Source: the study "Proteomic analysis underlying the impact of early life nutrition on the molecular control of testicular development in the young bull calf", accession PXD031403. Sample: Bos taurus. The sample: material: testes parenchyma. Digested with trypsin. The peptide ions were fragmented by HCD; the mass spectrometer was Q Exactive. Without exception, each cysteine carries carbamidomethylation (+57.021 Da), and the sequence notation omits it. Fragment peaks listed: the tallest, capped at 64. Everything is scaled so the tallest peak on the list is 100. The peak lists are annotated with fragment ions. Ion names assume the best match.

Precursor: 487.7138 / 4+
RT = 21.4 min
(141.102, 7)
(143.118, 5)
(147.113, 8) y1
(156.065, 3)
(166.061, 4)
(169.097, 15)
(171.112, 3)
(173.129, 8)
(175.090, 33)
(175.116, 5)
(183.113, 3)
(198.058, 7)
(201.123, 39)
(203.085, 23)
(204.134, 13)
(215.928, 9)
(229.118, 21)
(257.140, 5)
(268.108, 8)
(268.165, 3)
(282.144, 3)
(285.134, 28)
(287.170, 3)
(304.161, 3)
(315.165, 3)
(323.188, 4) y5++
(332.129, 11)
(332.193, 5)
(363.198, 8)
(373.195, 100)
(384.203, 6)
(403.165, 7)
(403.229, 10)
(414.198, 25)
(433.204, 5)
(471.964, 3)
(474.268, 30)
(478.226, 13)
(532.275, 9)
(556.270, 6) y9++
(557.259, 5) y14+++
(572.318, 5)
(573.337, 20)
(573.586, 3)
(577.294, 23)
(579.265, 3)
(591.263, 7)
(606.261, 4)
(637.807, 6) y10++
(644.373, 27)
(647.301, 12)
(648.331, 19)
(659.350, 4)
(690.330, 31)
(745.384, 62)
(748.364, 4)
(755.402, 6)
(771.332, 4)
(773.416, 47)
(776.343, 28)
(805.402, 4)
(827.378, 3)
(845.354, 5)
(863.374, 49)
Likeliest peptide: M[Oxidation]MNGSHYSYSENRVEK
Reliability: 0.55
Close rivals: MM[Oxidation]NGSHYSYSENRVEK (prob. 0.35)
The peaks do not settle the modification site.
Source protein: Parkinson disease protein 7 homolog (PARK7, Q5E946)
Location: 133-148
Organism: Bos taurus
Another precursor seems to contribute: FHVEEEGK [z=2] - y2 204.134, b2 285.134, b3 384.203, y5 591.263, y6 690.330, b6 771.332